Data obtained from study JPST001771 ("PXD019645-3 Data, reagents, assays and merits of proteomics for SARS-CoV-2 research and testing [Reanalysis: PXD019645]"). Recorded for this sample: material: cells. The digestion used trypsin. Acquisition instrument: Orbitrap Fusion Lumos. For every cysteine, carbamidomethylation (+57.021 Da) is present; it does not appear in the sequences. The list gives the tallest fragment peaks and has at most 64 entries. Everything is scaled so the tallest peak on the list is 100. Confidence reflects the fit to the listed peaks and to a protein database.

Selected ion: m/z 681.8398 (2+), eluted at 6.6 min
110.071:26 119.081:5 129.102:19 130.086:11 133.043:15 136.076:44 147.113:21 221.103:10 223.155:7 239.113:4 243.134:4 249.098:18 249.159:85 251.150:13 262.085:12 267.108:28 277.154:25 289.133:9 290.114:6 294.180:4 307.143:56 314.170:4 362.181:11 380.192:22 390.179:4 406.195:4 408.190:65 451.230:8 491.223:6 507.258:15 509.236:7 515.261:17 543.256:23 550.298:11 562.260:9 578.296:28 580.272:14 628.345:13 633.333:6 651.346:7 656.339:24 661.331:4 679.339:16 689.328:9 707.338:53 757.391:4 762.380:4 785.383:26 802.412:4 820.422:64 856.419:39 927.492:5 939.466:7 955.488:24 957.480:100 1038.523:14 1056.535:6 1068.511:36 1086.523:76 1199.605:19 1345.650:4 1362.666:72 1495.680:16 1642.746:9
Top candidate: YIEHLEAVTCK
Certainty: 99%
Formula: C60H95N15O19S | Calculated monoisotopic mass: 1361.6649 Da | Precursor mass error: +0.1 ppm | Bond coverage: 10 of 10 | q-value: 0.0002 | Observed mass: 1361.665 Da | Order not fixed by the main ion series: none
Ion assignments:
110.071 26 imm H
119.081 5 unassigned
129.102 19 y(1)-H2O
130.086 11 y(1)-NH3
133.043 15 imm C(cam)
136.076 44 imm Y
147.113 21 y(1)
221.103 10 unassigned
223.155 7 int. HL-CO
239.113 4 int. EH-CO
243.134 4 int. IE
249.098 18 int. EH-H2O
249.159 85 a(2)
251.150 13 int. HL
262.085 12 int. TC
267.108 28 int. EH
277.154 25 b(2)
289.133 9 y(2)-H2O
290.114 6 y(2)-NH3
294.180 4 unassigned
307.143 56 y(2)
314.170 4 int. LEA
362.181 11 int. IEH-H2O
380.192 22 int. IEH
390.179 4 y(3)-H2O
406.195 4 b(3)
408.190 65 y(3)
451.230 8 int. HLEA
491.223 6 unassigned
507.258 15 y(4)
509.236 7 int. EHLE
515.261 17 a(4)
543.256 23 b(4)
550.298 11 unassigned
562.260 9 unassigned
578.296 28 y(5)
580.272 14 unassigned
628.345 13 a(5)
633.333 6 unassigned
651.346 7 unassigned
656.339 24 b(5)
661.331 4 unassigned
679.339 16 unassigned
689.328 9 y(6)-H2O
707.338 53 y(6)
757.391 4 a(6)
762.380 4 unassigned
785.383 26 b(6)
802.412 4 y(7)-H2O
820.422 64 y(7)
856.419 39 b(7)
927.492 5 a(8)
939.466 7 y(8)-H2O
955.488 24 b(8)
957.480 100 y(8)
1038.523 14 b(9)-H2O
1056.535 6 b(9)
1068.511 36 y(9)-H2O
1086.523 76 y(9)
1199.605 19 y(10)
1345.650 4 unassigned
1362.666 72 precursor
1495.680 16 unassigned
1642.746 9 unassigned